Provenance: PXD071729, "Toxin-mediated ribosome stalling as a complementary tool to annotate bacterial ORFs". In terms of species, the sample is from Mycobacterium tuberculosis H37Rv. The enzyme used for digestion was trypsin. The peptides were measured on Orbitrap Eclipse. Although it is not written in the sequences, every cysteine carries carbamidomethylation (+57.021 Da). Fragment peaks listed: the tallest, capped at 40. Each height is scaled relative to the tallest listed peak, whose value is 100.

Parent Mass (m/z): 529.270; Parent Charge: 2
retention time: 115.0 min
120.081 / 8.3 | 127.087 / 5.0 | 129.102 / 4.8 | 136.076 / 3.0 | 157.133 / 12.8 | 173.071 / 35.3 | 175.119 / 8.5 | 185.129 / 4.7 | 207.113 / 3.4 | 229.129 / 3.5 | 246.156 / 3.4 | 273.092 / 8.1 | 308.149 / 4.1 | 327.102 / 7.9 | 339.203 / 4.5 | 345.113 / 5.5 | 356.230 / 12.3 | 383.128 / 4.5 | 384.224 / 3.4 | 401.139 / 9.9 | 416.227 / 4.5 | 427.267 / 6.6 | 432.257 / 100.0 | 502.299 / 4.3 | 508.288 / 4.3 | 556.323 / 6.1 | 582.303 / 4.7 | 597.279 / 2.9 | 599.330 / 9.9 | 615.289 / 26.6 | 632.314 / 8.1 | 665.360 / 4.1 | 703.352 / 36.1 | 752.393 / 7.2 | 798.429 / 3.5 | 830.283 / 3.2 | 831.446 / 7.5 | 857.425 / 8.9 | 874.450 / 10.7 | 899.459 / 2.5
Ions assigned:
| m/z | ion |
|---|---|
| 120.081 | F immonium |
| 752.393 | y(7) |
| 427.267 | y(4)-H2O |
| 129.102 | y(1)-H2O |
| 502.299 | y(5) |
| 665.360 | y(6) |
| 136.076 | Y immonium |
| 899.459 | y(8) |
Top candidate: ASFSYGLNAK, 0.90
Formula: C48H72N12O15
Calculated mass: 1056.5240 Da
Bonds covered: 4 of 9
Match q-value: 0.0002
From protein: Isocitrate dehydrogenase [NADP] 1 (icd-1, P9WKL1)